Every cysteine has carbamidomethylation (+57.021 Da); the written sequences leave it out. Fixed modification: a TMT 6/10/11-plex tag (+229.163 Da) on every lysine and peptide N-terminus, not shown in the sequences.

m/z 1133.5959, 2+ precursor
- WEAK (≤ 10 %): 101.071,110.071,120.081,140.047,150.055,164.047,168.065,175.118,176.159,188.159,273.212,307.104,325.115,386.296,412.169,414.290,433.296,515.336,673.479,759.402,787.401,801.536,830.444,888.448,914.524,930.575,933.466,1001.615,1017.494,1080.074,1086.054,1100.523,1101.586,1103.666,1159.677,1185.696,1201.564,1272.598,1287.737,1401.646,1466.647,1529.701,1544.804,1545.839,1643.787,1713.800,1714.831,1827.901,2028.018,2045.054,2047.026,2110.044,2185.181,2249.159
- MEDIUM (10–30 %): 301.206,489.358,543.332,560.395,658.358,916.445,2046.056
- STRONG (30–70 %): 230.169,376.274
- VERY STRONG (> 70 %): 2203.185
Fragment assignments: y1 376.27 | y2 489.36 | y3 560.40 | y4 673.48 | y5 801.54 | y6 930.58 | y7 1001.62 | b1 301.21 | b2 414.29 | b3 543.33 | b4 658.36 | b5 787.40 | b6 916.45 | b7 1017.49 | y9-CH4SO 1185.70 | b8-CH4SO 1100.52 | b11-CH4SO 1401.65 | a1 273.21 | a2 386.30 | a3 515.34 | a5 759.40 | a6 888.45 | Q immonium 101.07 | cleaved tag 230.17
Possible identities:
#1 ALEDEETM[Oxidation]TAEQLAIK (confidence 99%)
Modifications: oxidation on M8
Chemical formula: C91[13C]8H166N20[15N]2O35S
Theoretical neutral mass: 2265.1816 Da
Explained intensity: 50%
Backbone bonds with an ion: 14 of 15
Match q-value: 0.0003
Protein: 26S proteasome non-ATPase regulatory subunit 14 (NEMVEDRAFT_v1g239961, A7RQF7)
Position in protein: 259-274
Order not shown by the fragments: M8-T9

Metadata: organism=Nematostella vectensis. Experimental condition: material: decellularized mesoglea (extracellular matrix). Proteins were subjected to digestion with trypsin. The peptides were measured on Q Exactive.